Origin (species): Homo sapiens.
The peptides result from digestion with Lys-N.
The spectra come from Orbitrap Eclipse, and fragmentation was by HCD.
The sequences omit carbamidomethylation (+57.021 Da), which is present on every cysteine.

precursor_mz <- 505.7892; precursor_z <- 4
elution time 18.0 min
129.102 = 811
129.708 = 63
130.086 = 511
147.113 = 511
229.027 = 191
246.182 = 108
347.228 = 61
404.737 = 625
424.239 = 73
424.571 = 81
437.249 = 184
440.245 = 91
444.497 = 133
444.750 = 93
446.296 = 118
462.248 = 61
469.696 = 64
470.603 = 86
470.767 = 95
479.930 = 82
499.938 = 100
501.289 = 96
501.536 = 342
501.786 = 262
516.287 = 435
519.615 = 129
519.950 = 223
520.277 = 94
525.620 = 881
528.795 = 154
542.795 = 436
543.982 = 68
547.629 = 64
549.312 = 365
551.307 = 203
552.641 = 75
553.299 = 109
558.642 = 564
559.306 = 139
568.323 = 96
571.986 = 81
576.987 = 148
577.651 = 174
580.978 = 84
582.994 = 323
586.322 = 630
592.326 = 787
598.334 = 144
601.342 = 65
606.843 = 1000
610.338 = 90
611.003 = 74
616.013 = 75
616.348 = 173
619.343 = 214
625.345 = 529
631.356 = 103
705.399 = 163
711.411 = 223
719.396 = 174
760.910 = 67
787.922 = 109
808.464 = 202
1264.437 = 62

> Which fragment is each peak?
147.113 is y1+ | 246.182 is y2+ | 347.228 is y3+ | 446.296 is y4+ | 711.411 is y7+ | 808.464 is y8+ | 404.737 is y8++ | 631.356 is y18+++ | 470.767 is b8++ | 542.795 is b10++ | 606.843 is b11++ | 437.249 is b12+++ | 719.396 is b14++ | 479.930 is b14+++ | 787.922 is b15++ | 525.620 is b15+++ | 558.642 is b16+++ | 592.326 is b17+++ | 625.345 is b18+++ | 129.102 is y1-H2O+ | 130.086 is y1-NH3+ | 598.334 is b11-NH3++ | 501.289 is precursor-H2O++++ | 501.536 is precursor-NH3++++ | 462.248 is int(PGAHV) | 501.786 is precursor-NH3++++ isotope

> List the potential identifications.
* KRAVAREESGKPGAHVTVK | 99%

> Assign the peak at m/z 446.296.
That peak, m/z 446.296, is y4+: the last 4 residues (VTVK), charge 1+.

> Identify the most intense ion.
At m/z 606.843: b11++, corresponding to the first 11 residues (KRAVAREESGK), charge 2+.